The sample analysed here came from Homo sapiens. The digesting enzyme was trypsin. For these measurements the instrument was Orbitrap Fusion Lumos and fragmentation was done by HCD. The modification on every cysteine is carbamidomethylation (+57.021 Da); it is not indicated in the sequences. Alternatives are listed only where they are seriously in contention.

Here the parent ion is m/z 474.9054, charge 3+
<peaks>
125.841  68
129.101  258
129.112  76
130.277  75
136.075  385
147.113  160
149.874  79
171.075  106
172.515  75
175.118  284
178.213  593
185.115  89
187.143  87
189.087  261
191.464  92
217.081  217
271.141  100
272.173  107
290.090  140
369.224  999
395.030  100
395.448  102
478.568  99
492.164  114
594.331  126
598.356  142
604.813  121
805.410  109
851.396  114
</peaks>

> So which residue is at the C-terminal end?
Arginine, symbol R.

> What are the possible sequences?
SEIK[GG]GFYDPPR
Estimated confidence: almost certain, 99%
Alternative assignments: nothing close

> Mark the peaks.
y1 +R = 175.118, y2 +P = 272.173, y3 +P = 369.224, y3++ = 185.115, y7 = 851.396, b2 +SE = 217.081, a2 = 189.087, Imm-R = 129.112, Imm-Y = 136.075